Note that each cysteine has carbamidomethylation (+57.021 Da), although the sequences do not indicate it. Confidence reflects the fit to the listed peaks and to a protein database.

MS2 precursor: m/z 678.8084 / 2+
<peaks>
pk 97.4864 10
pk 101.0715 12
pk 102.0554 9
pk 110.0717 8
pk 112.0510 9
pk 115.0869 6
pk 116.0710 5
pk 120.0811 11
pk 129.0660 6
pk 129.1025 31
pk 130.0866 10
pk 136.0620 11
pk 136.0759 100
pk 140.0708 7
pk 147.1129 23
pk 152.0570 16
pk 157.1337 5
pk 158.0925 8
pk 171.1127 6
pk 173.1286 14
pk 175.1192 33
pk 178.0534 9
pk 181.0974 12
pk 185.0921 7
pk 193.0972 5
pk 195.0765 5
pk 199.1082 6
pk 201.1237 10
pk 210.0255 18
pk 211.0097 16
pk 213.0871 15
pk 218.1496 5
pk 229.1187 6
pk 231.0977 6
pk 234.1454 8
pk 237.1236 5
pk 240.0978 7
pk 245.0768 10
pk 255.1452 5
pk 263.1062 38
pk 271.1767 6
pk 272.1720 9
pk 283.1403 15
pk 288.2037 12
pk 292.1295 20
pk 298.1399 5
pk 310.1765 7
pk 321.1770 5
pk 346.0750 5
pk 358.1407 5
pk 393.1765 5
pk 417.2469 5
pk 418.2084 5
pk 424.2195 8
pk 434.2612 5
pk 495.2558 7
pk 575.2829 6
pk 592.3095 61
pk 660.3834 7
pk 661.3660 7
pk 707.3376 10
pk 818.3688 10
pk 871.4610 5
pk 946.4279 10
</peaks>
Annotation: imm(Y) = 136.0759, y5+ = 592.3095, y1-H2O+ = 129.1025, y1+ = 147.1129, b2-H2O+ = 213.0871, int PAN = 283.1403, imm(Q) = 101.0715, y1-NH3+ = 130.0866, y6+ = 707.3376, y8-NH3+ = 946.4279, y7-NH3+ = 818.3688, a1+ = 102.0554, y3+ = 424.2195, y2+ = 310.1765, y4+ = 495.2558, b2+ = 231.0977, y5-NH3+ = 575.2829, int TYQ = 393.1765
Best hit: ETYQQDPANYK
ID confidence: 99%
Chemical formula: C59H85N15O22
Calculated monoisotopic mass: 1355.5994 Da
Mass error: +2.1 ppm
Share of listed intensity explained: 45%

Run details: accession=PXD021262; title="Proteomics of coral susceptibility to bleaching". Recorded for this sample: organism: Montipora capitata; material: coral tissue and skeletal matrix. Enzymatic digestion was performed using trypsin. Acquisition: HCD on Q Exactive.